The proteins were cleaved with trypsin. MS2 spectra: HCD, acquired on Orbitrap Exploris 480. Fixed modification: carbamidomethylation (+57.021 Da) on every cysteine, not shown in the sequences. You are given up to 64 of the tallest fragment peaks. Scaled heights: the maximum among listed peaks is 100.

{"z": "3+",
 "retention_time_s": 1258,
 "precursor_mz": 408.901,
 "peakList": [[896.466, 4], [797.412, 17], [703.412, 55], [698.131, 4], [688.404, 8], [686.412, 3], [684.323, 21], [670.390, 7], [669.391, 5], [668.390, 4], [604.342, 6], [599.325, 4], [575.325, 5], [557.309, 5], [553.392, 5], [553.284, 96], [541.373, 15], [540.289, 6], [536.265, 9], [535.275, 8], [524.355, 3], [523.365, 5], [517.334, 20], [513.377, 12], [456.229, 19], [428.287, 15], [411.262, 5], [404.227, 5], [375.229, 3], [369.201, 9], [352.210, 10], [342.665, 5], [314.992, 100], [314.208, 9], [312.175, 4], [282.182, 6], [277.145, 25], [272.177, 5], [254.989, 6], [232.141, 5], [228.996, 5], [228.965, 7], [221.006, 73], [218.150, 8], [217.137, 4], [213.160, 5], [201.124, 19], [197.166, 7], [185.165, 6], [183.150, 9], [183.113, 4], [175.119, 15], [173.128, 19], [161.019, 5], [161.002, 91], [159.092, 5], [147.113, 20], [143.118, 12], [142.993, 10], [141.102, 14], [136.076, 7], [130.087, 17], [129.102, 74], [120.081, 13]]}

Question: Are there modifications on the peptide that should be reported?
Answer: No, there is none to report.

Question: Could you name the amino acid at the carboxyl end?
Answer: Arginine, R.

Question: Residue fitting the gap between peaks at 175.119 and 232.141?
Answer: The match is glycine (G): gap 57.022, residue mass 57.021.

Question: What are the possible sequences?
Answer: KVTVIMPSHGR
Confidence in the match: 99%

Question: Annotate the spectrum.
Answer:
553.284 y5
277.145 y5^2
684.323 y6
456.229 y4
797.412 y7
428.287 b4
541.373 b5
175.119 y1
513.377 a5
369.201 y3
314.208 internal TVI
536.265 y5-NH3
535.275 y5-H2O
540.289 y10-NH3^2
523.365 b5-H2O
342.665 y6^2
411.262 b4-NH3
232.141 y2
896.466 y8

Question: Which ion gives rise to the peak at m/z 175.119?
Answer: Ion: y1. m/z: 175.119. Corresponds to the last residue (R), charge 1+.